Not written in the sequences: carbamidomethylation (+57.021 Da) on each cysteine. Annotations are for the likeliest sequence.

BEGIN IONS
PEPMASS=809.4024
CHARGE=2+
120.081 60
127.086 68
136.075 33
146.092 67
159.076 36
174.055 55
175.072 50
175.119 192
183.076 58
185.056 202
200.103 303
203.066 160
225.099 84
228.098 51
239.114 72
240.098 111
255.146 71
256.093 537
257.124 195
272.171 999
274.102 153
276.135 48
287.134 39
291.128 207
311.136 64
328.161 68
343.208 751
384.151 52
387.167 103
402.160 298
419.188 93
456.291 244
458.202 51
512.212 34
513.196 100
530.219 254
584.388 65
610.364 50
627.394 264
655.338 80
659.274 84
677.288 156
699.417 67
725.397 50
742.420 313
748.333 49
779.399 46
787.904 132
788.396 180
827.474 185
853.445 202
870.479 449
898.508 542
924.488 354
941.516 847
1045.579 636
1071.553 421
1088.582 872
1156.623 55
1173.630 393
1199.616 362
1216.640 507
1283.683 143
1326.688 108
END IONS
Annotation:
mz,ion
175.119,y1
272.171,y2
343.208,y3
456.291,y4
627.394,y5
742.420,y6
870.479,y7
941.516,y8
1088.582,y9
1216.640,y10
203.066,b2
274.102,b3
402.160,b4
530.219,b5
677.288,b6
748.333,b7
255.146,y2-NH3
610.364,y5-NH3
725.397,y6-NH3
853.445,y7-NH3
924.488,y8-NH3
1071.553,y9-NH3
1199.616,y10-NH3
1326.688,y11-H2O
185.056,b2-H2O
256.093,b3-H2O
384.151,b4-H2O
512.212,b5-H2O
513.196,b5-NH3
659.274,b6-H2O
175.072,a2
159.076,int SA
200.103,int AQ
257.124,int QQ
276.135,int QF
287.134,int DK(carb)
328.161,int AQQ
120.081,imm(F)
Shortlist:
- DSAQQFAQDK(carb)LAPR (prob. 90%)
Chemical formula: C68H108N22O24; Bond coverage: 12 of 13; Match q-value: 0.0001

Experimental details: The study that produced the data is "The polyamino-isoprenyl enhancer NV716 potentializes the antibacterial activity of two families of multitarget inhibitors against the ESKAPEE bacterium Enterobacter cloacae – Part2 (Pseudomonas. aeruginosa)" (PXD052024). The sample was taken from Pseudomonas aeruginosa BWHPSA046. The sample: strain: PAO1; material: total cell lysate; extract: streptavidin enrichment of desthiobiotin-clicked proteins. The digestion used trypsin. The data come from Q Exactive Plus. Charge deconvolution was applied to those fragments whose charge was readable.